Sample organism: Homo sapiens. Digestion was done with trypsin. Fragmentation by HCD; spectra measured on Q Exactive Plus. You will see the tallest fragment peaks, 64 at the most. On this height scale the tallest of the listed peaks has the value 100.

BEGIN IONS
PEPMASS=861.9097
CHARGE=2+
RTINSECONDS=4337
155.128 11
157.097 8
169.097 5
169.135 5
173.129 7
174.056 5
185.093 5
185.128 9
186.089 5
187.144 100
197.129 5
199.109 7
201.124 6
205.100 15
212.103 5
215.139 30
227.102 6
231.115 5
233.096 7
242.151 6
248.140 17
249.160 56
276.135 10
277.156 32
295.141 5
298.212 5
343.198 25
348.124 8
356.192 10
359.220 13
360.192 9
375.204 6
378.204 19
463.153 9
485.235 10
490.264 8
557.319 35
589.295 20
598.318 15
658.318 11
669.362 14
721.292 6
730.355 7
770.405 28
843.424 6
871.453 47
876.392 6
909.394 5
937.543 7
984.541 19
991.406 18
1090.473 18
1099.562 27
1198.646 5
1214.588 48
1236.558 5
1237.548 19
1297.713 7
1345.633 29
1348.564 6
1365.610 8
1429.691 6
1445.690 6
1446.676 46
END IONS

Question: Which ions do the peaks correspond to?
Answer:
int(LT-CO)	187.144
a2	249.160
y11	1214.588
y8	871.453
y13	1446.676
b2	277.156
int(LT)	215.139
y12	1345.633
y7	770.405
y10	1099.562
b3	378.204
y9	984.541
int(TM-CO)	205.100
y5	598.318
y6	669.362
y3	356.192
y4	485.235
y1	185.128
b3-H2O	360.192
int(TMDD)	463.153
int(TMD)	348.124
int(TM)	233.096
b6-H2O	721.292
int(LT-H2O)	197.129

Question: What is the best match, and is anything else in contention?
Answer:
- YLTMDDLTTALEGNR[+10.0083] [good]

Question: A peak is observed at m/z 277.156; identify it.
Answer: The signal at m/z 277.156 is annotated b2: the first 2 residues (YL), charge 1+.

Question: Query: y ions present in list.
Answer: y1, y3, y4, y5, y6, y7, y8, y9, y10, y11, y12 and y13.

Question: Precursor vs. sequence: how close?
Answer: Theoretical m/z = 861.9158, thus error = -7.0 ppm.